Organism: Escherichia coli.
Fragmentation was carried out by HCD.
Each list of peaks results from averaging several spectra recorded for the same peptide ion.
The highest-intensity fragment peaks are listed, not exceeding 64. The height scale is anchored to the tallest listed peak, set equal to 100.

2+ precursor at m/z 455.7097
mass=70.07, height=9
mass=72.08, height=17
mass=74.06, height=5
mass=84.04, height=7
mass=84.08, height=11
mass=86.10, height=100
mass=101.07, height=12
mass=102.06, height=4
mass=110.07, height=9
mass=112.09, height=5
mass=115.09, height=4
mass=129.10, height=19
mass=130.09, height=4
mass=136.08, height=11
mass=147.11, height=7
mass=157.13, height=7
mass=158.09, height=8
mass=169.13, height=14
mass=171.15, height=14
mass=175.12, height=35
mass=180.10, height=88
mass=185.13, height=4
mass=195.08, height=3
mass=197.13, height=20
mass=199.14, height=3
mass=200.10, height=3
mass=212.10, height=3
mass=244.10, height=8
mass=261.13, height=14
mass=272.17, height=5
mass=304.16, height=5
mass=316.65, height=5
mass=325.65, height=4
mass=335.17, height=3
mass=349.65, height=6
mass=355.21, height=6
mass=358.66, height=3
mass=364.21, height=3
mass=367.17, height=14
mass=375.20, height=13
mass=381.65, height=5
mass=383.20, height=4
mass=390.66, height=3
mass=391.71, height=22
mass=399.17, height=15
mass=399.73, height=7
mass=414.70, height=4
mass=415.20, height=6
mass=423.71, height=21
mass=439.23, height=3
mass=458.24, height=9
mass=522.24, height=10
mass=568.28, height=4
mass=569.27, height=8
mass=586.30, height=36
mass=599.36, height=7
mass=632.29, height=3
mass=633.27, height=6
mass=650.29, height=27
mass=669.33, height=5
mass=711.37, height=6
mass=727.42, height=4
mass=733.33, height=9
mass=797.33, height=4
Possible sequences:
1. LM[+15.9949]QM[+15.9949]AER	99%
Molecular formula: C35H63N11O13S2
Intensity explained: 52%
Residues whose order the peaks leave open: none
Fragment annotation: 84.04 immonium E-18, 86.10 immonium L/I, 101.07 immonium Q, 102.06 immonium E, 112.09 immonium R-17, 158.09 y1-17, 175.12 y1, 197.13 b2-64, 261.13 b2, 304.16 y2, 316.65 y5-18^2, 325.65 y5^2, 367.17 y6-64^2, 375.20 y3, 390.66 y6-17^2, 399.17 y6^2, 423.71 precursor-64^2, 458.24 y4-64, 522.24 y4, 586.30 y5-64, 632.29 y5-18, 633.27 y5-17, 650.29 y5, 733.33 y6-64, 797.33 y6